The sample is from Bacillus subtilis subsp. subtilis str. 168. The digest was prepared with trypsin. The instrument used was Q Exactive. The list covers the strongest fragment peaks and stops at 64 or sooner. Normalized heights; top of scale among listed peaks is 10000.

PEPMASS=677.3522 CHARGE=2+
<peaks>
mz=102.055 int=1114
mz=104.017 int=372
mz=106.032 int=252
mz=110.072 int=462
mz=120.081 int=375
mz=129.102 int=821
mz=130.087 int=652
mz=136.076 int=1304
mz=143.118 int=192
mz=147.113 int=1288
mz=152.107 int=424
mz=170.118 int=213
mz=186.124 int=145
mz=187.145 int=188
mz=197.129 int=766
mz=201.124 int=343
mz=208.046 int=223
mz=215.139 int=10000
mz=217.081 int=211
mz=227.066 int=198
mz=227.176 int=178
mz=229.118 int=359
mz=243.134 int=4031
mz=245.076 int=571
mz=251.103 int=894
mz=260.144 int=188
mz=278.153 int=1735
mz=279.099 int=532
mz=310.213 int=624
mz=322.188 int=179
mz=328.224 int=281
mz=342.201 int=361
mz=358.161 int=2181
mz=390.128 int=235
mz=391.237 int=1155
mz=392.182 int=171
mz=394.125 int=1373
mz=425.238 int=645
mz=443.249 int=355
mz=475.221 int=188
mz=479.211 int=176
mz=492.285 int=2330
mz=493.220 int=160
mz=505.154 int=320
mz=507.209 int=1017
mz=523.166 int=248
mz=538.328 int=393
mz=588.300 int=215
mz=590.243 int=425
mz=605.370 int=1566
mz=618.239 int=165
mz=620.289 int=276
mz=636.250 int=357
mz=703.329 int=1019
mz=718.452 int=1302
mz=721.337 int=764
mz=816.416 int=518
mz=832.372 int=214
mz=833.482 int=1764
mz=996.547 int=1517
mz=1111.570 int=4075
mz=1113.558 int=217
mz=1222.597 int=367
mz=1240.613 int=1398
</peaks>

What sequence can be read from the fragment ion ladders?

Precursor (2+) at m/z 677.3522: neutral mass 1352.690 Da.

y ladder, read from the C-terminal end, beginning with water plus a proton (19.018):
y1 147.113: +128.095 = K
y2 278.153: +131.040 = M
y3 391.237: +113.084 = L/I
y4 492.285: +101.048 = T
y5 605.370: +113.085 = L/I
y6 718.452: +113.082 = L/I
y7 833.482: +115.030 = D
y8 996.547: +163.065 = Y
y9 1111.570: +115.023 = D
y10 1240.613: +129.043 = E
Between the last y ion and the whole peptide (MH+): 113.08 = L/I

b series, read from the N-terminus, beginning at a proton (1.007):
b2 243.134: +242.127 = a gap consistent with E + L/I, or K + N
b3 358.161: +115.027 = D
b5 636.250: +278.089 = a gap consistent with D + Y, or F + M, or M + M(+15.99)

The match is the peptide LEDYDILTLMK. Its calculated mass is 1352.690 Da. The masses do not tell L from I, so that choice is not read from the ladders.

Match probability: 99%
Labelled peaks: 215.139 a2, 1111.570 y9, 243.134 b2, 492.285 y4, 358.161 b3, 833.482 y7, 278.153 y2, 605.370 y5, 996.547 y8, 1240.613 y10, 394.125 int DYD, 136.076 Y immonium, 718.452 y6, 147.113 y1, 391.237 y3, 102.055 E immonium, 507.209 int DYDI, 251.103 int DY-CO, 129.102 y1-H2O, 130.087 y1-NH3, 310.213 int ILT-H2O, 245.076 int ED, 279.099 int DY, 1222.597 y10-H2O, 342.201 int DIL, 229.118 int DI, 636.250 b5, 443.249 int DILT, 201.124 int DI-CO, 328.224 int ILT, 523.166 int EDYD, 217.081 int ED-CO, 227.066 int ED-H2O, 260.144 y2-H2O, 227.176 int IL, 392.182 int YDI, 618.239 b5-H2O